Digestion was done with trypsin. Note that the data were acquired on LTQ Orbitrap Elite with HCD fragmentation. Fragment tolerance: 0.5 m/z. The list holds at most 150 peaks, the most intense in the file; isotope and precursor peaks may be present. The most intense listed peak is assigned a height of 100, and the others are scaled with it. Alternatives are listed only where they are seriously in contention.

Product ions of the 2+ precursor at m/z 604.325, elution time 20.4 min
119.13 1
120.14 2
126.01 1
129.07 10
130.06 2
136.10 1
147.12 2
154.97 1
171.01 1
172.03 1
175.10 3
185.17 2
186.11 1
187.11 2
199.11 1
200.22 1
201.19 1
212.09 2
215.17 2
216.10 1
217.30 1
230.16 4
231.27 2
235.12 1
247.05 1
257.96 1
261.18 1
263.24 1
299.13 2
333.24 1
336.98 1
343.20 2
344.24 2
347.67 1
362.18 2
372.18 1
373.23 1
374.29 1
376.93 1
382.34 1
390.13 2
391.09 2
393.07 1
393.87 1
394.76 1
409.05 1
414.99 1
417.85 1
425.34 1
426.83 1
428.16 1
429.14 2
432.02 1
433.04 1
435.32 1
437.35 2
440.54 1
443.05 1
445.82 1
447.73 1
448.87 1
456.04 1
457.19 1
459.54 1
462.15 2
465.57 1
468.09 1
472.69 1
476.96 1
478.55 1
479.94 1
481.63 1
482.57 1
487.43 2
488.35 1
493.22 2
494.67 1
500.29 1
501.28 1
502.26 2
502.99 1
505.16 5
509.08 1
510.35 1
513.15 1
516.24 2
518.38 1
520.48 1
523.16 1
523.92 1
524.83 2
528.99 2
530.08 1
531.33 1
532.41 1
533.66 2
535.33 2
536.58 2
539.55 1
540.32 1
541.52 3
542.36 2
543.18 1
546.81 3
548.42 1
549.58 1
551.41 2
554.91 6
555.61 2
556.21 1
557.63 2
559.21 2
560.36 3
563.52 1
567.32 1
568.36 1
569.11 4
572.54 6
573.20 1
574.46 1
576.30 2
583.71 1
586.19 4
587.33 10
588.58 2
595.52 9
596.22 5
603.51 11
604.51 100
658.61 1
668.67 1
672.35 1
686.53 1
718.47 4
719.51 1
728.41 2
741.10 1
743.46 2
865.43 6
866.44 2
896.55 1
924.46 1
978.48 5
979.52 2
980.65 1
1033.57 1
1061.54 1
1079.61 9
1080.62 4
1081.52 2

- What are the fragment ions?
  imm(F) at 120.14, y1 at 175.10, b2-H2O at 212.09, b2 at 230.16, b3 at 343.20, y3 at 391.09, y4 at 505.16, b5-NH3 or y5-NH3 at 587.33, precursor-H2O++ at 595.52, precursor-NH3++ at 596.22, y6 at 718.47, y6 isotope at 719.51, y7 at 865.43, y7 isotope at 866.44, y8 at 978.48, y8 isotope at 979.52, b9 at 1033.57, y9 at 1079.61, y9 isotope at 1080.62

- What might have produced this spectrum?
  KTLFNVNTDR, 99%

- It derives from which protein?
  ThiJ/PfpI domain protein (Ccel_2090, B8I402, Ruminiclostridium cellulolyticum), residues 183 to 192.

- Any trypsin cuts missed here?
  Number missed: 1, directly after K1.

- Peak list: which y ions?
  y1, y3, y4, y6, y7, y8 and y9.

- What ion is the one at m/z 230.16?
  m/z: 230.16 | Ion: b2 | Description: the first 2 residues (KT), charge 1+